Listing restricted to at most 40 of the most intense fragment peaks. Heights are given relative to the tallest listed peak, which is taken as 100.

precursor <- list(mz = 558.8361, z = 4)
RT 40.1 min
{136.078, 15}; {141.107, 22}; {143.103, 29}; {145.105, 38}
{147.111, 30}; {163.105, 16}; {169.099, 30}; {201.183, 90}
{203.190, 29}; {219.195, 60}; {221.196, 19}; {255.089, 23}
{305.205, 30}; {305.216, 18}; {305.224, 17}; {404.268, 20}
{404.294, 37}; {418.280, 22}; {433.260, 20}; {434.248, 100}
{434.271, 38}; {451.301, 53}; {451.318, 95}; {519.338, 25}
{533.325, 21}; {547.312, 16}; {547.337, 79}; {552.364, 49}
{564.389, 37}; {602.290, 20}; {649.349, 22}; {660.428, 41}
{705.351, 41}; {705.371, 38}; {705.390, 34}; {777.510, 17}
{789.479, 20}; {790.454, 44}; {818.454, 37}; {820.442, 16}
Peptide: (itraq8)-EILEPAIQGTVNVLK(itraq8) (very likely, 90%)
Elemental formula: C87[13C]14H174N24[15N]2O29; Calculated mass: 2231.3350 Da; Error: -8.8 ppm; Share of listed intensity explained: 27%; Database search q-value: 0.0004
Peak annotations:
y1	451.318
y4	777.510
b1	434.248
b2	547.337
b3	660.428
b4	789.479
a2	519.338

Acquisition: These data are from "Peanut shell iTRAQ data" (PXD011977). The sample originates from Arachis hypogaea. The protease used was trypsin. Spectra from TripleTOF 5600.